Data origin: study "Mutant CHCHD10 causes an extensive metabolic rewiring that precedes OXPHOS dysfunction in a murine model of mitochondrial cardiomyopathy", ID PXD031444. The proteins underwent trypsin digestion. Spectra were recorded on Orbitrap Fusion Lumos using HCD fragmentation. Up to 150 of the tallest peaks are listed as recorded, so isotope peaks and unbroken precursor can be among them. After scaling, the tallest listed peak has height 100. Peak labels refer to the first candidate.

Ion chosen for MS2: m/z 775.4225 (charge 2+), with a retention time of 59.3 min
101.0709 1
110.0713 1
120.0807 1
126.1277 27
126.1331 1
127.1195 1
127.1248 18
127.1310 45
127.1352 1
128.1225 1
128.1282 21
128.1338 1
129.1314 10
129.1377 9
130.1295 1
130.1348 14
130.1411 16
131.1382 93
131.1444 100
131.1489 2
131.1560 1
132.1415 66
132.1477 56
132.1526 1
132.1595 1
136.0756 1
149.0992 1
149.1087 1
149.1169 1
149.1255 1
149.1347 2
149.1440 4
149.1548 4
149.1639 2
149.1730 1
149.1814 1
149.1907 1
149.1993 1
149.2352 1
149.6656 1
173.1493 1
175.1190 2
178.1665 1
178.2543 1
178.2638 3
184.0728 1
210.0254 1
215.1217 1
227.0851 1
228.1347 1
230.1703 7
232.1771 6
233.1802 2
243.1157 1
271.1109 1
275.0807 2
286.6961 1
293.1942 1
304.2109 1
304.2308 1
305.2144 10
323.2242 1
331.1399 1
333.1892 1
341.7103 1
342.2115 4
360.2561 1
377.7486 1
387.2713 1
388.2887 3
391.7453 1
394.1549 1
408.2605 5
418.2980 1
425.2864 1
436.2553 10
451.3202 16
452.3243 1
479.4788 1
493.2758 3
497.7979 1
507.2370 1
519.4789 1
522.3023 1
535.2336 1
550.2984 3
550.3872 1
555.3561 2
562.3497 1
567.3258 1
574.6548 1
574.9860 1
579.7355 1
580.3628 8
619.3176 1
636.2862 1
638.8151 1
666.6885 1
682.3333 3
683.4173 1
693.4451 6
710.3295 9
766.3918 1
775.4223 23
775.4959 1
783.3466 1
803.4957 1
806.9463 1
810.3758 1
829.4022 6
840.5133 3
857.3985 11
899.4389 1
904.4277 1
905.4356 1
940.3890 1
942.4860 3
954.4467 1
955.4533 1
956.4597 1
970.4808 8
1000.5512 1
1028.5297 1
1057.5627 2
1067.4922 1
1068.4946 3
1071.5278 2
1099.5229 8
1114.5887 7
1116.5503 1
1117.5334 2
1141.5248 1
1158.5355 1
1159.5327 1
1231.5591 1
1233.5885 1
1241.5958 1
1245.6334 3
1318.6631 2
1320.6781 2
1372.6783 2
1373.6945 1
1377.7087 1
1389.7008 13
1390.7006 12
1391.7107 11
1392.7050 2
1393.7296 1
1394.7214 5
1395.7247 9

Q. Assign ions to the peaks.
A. 120.0807 Imm-F, 126.1277 tag reporter, 126.1331 tag reporter, 127.1195 tag reporter, 127.1248 tag reporter, 127.1310 tag reporter, 127.1352 tag reporter, 128.1225 tag reporter, 128.1282 tag reporter, 128.1338 tag reporter, 129.1314 tag reporter, 129.1377 tag reporter, 130.1295 tag reporter, 130.1348 tag reporter, 130.1411 tag reporter, 131.1382 tag reporter, 131.1444 tag reporter, 131.1489 tag reporter, 132.1415 tag reporter, 132.1477 tag reporter, 132.1526 tag reporter, 275.0807 int. GGC[Carbamidomethyl], 305.2144 cleaved tag, 408.2605 a1, 436.2553 b1, 451.3202 y1, 452.3243 y1 M+1, 493.2758 b2, 522.3023 a3, 550.2984 b3, 562.3497 y2-H2O, 580.3628 y2, 682.3333 a4, 693.4451 y3, 710.3295 b4, 775.4223 precursor^2+, 829.4022 a5, 840.5133 y4, 857.3985 b5, 942.4860 a6, 970.4808 b6, 1000.5512 y5, 1057.5627 y6, 1071.5278 a7, 1099.5229 b7, 1114.5887 y7

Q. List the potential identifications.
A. {"[TMTpro]-MGGC[Carbamidomethyl]FLEK[TMTpro]": "99%"}